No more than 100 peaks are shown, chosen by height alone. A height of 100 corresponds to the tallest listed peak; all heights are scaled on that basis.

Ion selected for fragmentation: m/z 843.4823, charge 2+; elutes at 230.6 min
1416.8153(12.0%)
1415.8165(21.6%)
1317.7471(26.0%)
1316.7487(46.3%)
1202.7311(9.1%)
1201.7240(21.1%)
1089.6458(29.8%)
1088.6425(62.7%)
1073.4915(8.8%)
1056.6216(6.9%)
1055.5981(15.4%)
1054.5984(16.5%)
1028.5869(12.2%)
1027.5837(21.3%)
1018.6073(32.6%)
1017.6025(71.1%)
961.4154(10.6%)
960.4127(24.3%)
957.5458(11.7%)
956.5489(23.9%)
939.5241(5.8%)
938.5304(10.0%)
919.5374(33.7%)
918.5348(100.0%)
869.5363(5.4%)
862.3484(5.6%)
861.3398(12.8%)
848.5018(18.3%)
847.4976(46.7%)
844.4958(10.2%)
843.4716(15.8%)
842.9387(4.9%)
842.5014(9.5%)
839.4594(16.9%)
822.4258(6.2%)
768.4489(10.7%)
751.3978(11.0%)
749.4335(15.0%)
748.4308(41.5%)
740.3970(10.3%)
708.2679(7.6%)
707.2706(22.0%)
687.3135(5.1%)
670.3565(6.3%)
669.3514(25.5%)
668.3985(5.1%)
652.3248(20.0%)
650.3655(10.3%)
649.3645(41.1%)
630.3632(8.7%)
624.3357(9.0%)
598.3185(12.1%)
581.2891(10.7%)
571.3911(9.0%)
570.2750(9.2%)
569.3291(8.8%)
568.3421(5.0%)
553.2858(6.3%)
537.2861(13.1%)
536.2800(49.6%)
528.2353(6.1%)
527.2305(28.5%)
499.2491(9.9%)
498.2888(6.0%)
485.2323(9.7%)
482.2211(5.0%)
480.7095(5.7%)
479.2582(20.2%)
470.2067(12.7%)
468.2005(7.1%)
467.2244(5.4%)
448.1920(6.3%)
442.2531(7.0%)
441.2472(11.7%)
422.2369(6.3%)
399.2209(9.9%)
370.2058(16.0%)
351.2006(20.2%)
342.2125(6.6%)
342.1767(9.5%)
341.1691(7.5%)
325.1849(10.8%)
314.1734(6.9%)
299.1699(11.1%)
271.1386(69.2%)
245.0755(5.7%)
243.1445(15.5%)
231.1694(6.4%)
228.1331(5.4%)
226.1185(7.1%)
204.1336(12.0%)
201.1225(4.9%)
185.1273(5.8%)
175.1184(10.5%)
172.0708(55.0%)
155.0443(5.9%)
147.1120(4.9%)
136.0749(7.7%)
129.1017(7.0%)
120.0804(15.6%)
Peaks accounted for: 147.1120 is y1 | 204.1336 is y2 | 351.2006 is y3 | 422.2369 is y4 | 479.2582 is y5 | 536.2800 is y6 | 649.3645 is y7 | 748.4308 is y8 | 847.4976 is y9 | 918.5348 is y10 | 1017.6025 is y11 | 1088.6425 is y12 | 1201.7240 is y13 | 1316.7487 is y14 | 1415.8165 is y15 | 172.0708 is b2 | 271.1386 is b3 | 370.2058 is b4 | 485.2323 is b5 | 598.3185 is b6 | 669.3514 is b7 | 839.4594 is b9 | 938.5304 is b10 | 129.1017 is y1-H2O | 155.0443 is b2-NH3 | 467.2244 is b5-H2O | 581.2891 is b6-NH3 | 652.3248 is b7-NH3 | 751.3978 is b8-NH3 | 822.4258 is b9-NH3 | 243.1445 is a3 | 342.2125 is a4 | 185.1273 is int. LA | 228.1331 is int. IGG | 299.1699 is int. IGGA | 399.2209 is int. VDLA | 120.0804 is imm F | 537.2861 is y6 isotope | 650.3655 is y7 isotope | 670.3565 is b7 isotope | 749.4335 is y8 isotope | 848.5018 is y9 isotope | 919.5374 is y10 isotope | 1018.6073 is y11 isotope | 1089.6458 is y12 isotope | 1202.7311 is y13 isotope | 1317.7471 is y14 isotope | 1416.8153 is y15 isotope
Best hit: GNVVDLAVAVVIGGAFGK - near certain, 99%
Chemical formula: C77H128N20O22
Mass error: -0.7 ppm
Neutral mass: 1684.950 Da
Order taken from the database: G1-N2

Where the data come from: Protease used: trypsin. Fragmentation by HCD; spectra measured on Q Exactive.